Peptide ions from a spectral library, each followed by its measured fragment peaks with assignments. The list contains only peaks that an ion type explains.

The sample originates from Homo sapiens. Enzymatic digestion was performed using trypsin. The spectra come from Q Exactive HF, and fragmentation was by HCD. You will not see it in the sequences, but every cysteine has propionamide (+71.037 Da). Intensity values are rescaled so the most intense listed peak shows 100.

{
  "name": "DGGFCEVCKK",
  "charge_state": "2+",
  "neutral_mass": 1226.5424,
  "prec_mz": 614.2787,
  "peakList": [[102.055, 13, "Imm-E"], [120.081, 100, "Imm-F"], [129.102, 69, "y(1)-H2O"], [130.086, 16, "y(1)-NH3"], [147.112, 31, "y(1)"], [173.055, 15, "b(2)"], [230.076, 36, "b(3)"], [275.206, 18, "y(2)"], [403.162, 9, "internal CEV"], [426.209, 11, "y(6)++"], [449.252, 24, "y(3)"], [499.741, 12, "y(7)++"], [528.251, 16, "y(8)++"], [548.320, 14, "y(4)"], [556.760, 29, "y(9)++"], [677.363, 21, "y(5)"], [851.405, 48, "y(6)"], [998.471, 5, "y(7)"]]
}
Conf.: near certain